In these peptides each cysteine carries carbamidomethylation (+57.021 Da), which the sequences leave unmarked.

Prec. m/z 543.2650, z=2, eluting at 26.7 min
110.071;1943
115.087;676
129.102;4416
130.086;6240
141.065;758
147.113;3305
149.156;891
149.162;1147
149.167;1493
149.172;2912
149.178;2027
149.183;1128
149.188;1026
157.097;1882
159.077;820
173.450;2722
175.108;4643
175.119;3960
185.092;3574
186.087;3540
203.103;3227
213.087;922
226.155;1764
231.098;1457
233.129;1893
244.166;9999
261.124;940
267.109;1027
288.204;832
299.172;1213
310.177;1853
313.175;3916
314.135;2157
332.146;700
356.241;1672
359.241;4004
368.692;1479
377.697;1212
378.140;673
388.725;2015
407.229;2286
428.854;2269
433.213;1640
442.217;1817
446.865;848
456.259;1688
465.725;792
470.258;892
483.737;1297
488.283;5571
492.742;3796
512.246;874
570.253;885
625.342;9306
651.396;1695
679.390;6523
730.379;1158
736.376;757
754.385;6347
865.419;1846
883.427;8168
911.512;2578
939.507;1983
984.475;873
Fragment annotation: 110.07: imm. H, 175.11: a2, 175.12: y1, 185.09: b2-H2O, 203.10: b2, 213.09: internal TE-H2O, 231.10: internal TE, 267.11: internal EH, 288.20: y2, 313.18: y5²⁺, 314.14: b3-H2O, 332.15: b3, 359.24: y3, 368.69: y6-H2O²⁺, 377.70: y6²⁺, 433.21: y7-H2O²⁺, 442.22: y7²⁺, 483.74: y8-H2O²⁺, 488.28: y4, 492.74: y8²⁺, 625.34: y5, 736.38: y6-H2O, 754.39: y6, 865.42: y7-H2O, 883.43: y7, 984.48: y8
Possible peptides:
#1 TTEEHEALR [99%]
Chemical formula: C44H72N14O18; Precursor mass error: +0.5 ppm; Intensity explained: 48%; Bonds covered: 8 of 8; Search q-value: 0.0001; Neutral mass: 1084.515 Da; Residues the ladder does not order: none

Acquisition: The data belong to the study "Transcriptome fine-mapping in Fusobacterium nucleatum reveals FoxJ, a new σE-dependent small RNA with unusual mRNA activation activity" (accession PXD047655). Sample species: Fusobacterium nucleatum subsp. nucleatum ATCC 23726. Peptides were generated by digestion with trypsin. Mass spectrometer Orbitrap Fusion, fragmentation HCD.